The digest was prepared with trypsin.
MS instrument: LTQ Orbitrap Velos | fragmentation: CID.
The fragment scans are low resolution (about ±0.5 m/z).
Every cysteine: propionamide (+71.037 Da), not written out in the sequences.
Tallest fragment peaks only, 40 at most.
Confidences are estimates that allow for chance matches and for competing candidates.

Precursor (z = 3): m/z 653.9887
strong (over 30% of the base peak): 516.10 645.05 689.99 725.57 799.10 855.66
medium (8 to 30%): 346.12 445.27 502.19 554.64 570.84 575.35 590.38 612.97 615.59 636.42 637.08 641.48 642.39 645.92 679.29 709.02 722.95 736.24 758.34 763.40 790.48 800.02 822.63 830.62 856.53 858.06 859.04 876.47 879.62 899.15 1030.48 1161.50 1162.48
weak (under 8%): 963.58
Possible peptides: {"YSIFAAQADKEGYAQAAR": "99%"}
Theoretical neutral mass: 1958.9486 Da; Precursor error: -2.2 ppm; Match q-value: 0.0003; Neutral mass: 1958.944 Da; Stretches of unproven order: A6-Q7, D9-E11, A17-R18
Assigned peaks:
346.12 b3-H2O
445.27 y4
516.10 y5
554.64 y10++
570.84 y16+++
590.38 y11++
612.97 b11++
641.48 b12++
679.29 y6
689.99 y13++
722.95 b13++
725.57 y14++
736.24 y7
758.34 b14++
799.10 y15++
822.63 b15++
855.66 y16++
858.06 b16++
899.15 y17++